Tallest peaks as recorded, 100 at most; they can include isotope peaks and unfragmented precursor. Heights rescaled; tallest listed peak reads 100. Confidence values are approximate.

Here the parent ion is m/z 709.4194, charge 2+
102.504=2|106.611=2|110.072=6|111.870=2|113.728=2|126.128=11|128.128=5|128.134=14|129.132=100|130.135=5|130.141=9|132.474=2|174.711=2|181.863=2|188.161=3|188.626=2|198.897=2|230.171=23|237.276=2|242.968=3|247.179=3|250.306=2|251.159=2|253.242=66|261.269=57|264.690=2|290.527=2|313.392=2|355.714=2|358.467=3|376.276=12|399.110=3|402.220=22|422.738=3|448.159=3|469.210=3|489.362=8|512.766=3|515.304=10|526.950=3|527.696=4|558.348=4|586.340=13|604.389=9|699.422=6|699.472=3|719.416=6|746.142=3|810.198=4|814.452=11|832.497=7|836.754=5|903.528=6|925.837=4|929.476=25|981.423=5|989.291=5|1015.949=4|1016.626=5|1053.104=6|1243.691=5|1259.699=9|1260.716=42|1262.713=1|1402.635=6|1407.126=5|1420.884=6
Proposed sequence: [TMT6plex]-GDIAIDDIK[TMT6plex] 98%
Calculated monoisotopic mass: 1416.8230 Da | Matched intensity: 50% | Bond coverage: 7 of 8 | Observed mass: 1416.824 Da
Peaks accounted for:
- tag reporter, 126.128
- tag reporter, 128.128
- tag reporter, 128.134
- tag reporter, 129.132
- tag reporter, 130.135
- tag reporter, 130.141
- cleaved tag, 230.171
- y1, 376.276
- b2, 402.220
- y2, 489.362
- b3, 515.304
- a4, 558.348
- b4, 586.340
- y3, 604.389
- b5, 699.422
- y4, 719.416
- b6, 814.452
- y5, 832.497
- y6, 903.528
- b7, 929.476
- y7, 1016.626

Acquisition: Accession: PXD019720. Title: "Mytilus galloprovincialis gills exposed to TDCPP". Sample: Mytilus galloprovincialis. Sample details: run type: fraction series; material: gills; mixed conditions: control, solvent control (acetone) and TDCPP 10 µg/L at 7 and 28 days; extract: high pH reversed-phase peptide fraction; fraction: fraction 3. The enzyme used for digestion was trypsin. Measured on LTQ Orbitrap Elite.